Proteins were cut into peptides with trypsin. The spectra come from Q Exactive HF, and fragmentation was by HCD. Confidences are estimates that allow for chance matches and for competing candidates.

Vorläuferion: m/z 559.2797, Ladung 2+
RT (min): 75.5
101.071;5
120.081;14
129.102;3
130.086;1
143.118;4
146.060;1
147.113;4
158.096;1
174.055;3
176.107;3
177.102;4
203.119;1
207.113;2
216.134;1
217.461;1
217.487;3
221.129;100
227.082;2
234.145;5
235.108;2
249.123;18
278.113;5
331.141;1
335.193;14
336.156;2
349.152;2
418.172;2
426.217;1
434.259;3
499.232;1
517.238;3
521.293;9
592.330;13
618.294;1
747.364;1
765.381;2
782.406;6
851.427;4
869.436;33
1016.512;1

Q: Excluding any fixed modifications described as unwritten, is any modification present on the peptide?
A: Yes. Reportable: oxidation to kynurenine on W4.

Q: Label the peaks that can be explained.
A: y1 = 147.113, y2 = 234.145, y3 = 335.193, y4 = 434.259, y5 = 521.293, y6 = 592.330, y7 = 782.406, y8 = 869.436, y9 = 1016.512, b2 = 249.123, b3 = 336.156, y1-H2O = 129.102, y1-NH3 = 130.086, y2-H2O = 216.134, y7-NH3 = 765.381, y8-H2O = 851.427, y8-H2O 2+ = 426.217, a2 = 221.129, int(FS-CO) = 207.113, int(FS) = 235.108, int(SW[Trp->Kynurenin]) = 278.113, int(SW[Trp->Kynurenin]A-H2O) = 331.141, int(SW[Trp->Kynurenin]A) = 349.152, imm F = 120.081

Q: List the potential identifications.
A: TFSW[Trp->Kynurenin]ASVTSK
Reliability: probable, 90%
Other possibilities: none

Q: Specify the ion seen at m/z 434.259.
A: The identity of the m/z 434.259 peak is y4: the last 4 residues (VTSK), charge 1+.

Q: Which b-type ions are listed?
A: b2 and b3.

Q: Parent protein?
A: Ras GTPase-activating protein-binding protein 1 (G3BP1, Q13283), residues 248 to 257.

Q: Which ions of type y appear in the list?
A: y1, y2, y3, y4, y5, y6, y7, y8 and y9.